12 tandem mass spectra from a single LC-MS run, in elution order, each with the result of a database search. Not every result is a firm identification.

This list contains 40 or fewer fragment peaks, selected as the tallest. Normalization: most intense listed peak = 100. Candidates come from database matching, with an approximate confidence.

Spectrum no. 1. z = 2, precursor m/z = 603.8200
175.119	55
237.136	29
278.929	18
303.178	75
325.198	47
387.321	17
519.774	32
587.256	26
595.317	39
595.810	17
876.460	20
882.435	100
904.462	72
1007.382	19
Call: APRPAPGGAEQR
Posterior probability: 0.70
What each peak is:
175.119	55	y1
237.136	29	?
278.929	18	?
303.178	75	y2
325.198	47	b3
387.321	17	?
519.774	32	y10(2+)
587.256	26	?
595.317	39	?
595.810	17	?
876.460	20	?
882.435	100	y9
904.462	72	b10
1007.382	19	?

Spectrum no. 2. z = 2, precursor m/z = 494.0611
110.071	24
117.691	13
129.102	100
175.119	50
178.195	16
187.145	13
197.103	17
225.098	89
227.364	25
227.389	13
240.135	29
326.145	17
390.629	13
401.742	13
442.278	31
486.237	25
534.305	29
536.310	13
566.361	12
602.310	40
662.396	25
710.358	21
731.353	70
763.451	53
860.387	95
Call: no reliable match

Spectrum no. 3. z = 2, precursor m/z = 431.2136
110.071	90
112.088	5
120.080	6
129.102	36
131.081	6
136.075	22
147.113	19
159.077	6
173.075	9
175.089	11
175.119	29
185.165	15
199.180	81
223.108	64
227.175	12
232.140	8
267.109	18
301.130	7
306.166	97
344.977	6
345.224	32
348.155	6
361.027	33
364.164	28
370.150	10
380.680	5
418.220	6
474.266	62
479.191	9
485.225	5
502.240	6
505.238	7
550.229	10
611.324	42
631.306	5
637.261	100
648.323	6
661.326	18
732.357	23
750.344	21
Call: SYHEIGR
Posterior probability: 0.90
Formula: C37H56N12O12 | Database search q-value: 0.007 | Stretches of unproven order: S1-Y2
What each peak is:
110.071	90	imm H
112.088	5	imm R-NH3
120.080	6	?
129.102	36	?
131.081	6	?
136.075	22	imm Y
147.113	19	?
159.077	6	?
173.075	9	?
175.089	11	?
175.119	29	y1
185.165	15	?
199.180	81	?
223.108	64	a2
227.175	12	?
232.140	8	y2
267.109	18	int HE
301.130	7	int YH
306.166	97	y5(2+)
344.977	6	?
345.224	32	y3
348.155	6	?
361.027	33	?
364.164	28	?
370.150	10	b3-H2O
380.680	5	?
418.220	6	?
474.266	62	y4
479.191	9	?
485.225	5	?
502.240	6	?
505.238	7	?
550.229	10	?
611.324	42	y5
631.306	5	?
637.261	100	?
648.323	6	?
661.326	18	?
732.357	23	?
750.344	21	?

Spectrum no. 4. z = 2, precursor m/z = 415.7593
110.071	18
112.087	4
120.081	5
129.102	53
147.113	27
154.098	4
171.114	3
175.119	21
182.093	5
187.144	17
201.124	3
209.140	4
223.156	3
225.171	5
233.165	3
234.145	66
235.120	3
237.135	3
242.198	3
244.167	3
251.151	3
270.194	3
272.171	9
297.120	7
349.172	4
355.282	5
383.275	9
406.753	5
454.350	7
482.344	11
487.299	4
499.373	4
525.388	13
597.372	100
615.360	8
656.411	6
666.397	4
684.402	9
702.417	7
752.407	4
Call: RLLVDSK
Posterior probability: 0.85
Formula: C36H67N11O11 | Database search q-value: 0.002 | Stretches of unproven order: R1-L2
What each peak is:
110.071	18	?
112.087	4	imm R-NH3
120.081	5	?
129.102	53	y1-H2O
147.113	27	y1
154.098	4	?
171.114	3	?
175.119	21	?
182.093	5	?
187.144	17	?
201.124	3	?
209.140	4	?
223.156	3	?
225.171	5	?
233.165	3	b4-NH3(2+)
234.145	66	y2
235.120	3	?
237.135	3	?
242.198	3	a2
244.167	3	?
251.151	3	?
270.194	3	b2
272.171	9	?
297.120	7	?
349.172	4	y3
355.282	5	a3
383.275	9	b3
406.753	5	precursor-H2O(2+)
454.350	7	a4
482.344	11	b4
487.299	4	?
499.373	4	?
525.388	13	?
597.372	100	b5
615.360	8	?
656.411	6	a6
666.397	4	b6-H2O
684.402	9	b6
702.417	7	?
752.407	4	?

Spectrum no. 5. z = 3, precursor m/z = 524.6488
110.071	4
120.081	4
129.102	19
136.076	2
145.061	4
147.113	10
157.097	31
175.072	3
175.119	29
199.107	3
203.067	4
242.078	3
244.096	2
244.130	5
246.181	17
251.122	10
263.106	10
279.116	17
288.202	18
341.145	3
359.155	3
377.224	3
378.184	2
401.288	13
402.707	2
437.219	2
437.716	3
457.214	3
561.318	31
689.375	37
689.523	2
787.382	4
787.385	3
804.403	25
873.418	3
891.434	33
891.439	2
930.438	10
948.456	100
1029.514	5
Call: no confident match

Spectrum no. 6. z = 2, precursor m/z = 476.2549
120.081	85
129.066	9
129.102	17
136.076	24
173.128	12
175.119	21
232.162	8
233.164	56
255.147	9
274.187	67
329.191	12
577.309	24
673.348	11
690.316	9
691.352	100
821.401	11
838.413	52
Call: IFNTFGPR
Posterior probability: 0.95
Formula: C45H66N12O11 | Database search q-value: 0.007 | Stretches of unproven order: T4-F5, G6-P7
What each peak is:
120.081	85	imm F
129.066	9	?
129.102	17	?
136.076	24	?
173.128	12	?
175.119	21	y1
232.162	8	?
233.164	56	a2
255.147	9	y2-NH3
274.187	67	?
329.191	12	y3
577.309	24	y5
673.348	11	y6-H2O
690.316	9	?
691.352	100	y6
821.401	11	y7-NH3
838.413	52	y7

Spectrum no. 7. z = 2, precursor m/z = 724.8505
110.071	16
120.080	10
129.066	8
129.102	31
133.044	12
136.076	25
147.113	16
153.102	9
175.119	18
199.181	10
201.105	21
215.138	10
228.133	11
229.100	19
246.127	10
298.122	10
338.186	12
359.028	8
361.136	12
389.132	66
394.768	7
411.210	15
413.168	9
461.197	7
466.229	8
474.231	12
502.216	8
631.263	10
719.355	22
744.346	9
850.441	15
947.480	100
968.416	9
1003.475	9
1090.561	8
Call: not identified

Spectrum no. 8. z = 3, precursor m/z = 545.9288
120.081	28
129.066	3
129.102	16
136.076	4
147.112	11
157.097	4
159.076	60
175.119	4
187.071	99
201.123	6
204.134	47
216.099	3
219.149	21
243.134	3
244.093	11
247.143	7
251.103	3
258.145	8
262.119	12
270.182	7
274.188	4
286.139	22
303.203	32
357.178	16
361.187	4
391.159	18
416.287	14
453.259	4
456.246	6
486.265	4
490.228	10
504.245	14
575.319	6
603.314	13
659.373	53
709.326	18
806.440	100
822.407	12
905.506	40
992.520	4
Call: unknown
Seems to contain ions of: GEVFNELVGK, charge 2, m/z 546.29; its peaks: y1 147.112, b2 187.071, y2 204.134, b3 286.139, y3 303.203, y4 416.287, y6 659.373, y7 806.440, y8 905.506

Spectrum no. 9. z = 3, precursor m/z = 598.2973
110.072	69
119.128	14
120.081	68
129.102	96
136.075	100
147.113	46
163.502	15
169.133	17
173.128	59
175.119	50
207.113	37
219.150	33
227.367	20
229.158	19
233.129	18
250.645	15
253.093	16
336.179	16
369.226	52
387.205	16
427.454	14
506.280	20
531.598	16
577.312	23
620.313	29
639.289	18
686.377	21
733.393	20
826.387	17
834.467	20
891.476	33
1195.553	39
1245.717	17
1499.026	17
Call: none found

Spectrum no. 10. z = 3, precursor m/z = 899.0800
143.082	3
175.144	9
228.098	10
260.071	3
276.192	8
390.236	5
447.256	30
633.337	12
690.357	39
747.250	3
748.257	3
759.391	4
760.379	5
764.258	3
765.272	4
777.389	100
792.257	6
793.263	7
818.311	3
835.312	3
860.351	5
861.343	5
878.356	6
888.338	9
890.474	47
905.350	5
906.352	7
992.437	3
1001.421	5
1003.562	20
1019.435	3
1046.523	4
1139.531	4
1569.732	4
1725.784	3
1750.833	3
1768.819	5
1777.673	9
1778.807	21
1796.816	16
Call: unknown

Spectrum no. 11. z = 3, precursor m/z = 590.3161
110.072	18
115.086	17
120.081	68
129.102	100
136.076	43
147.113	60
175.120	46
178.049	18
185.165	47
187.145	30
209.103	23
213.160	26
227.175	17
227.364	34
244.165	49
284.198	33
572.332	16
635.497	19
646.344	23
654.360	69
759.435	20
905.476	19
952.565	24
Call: not identified

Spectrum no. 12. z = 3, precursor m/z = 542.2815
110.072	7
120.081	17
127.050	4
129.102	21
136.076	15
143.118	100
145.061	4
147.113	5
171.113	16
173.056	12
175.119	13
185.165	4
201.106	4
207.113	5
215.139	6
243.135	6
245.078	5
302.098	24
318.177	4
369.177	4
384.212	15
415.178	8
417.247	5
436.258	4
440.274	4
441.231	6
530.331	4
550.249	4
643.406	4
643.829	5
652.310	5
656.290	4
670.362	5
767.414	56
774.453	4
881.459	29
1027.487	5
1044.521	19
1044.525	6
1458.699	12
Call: not identified

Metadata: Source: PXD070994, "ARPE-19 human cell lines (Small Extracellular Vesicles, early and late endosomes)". Source species: Homo sapiens. Fractions in SDS/DTT were cleaned with 8 M urea on filter columns, reduced and alkylated, then trypsin-digested overnight. Nano-LC on in-house C18 columns with a 113 min gradient, positive-mode top-15 DDA HCD on an Orbitrap; label-free. Conditions of this sample: strain: ARPE-19; material: late endosomes; genotype: wild type. The digesting enzyme was trypsin. Which instrument? Q Exactive HF.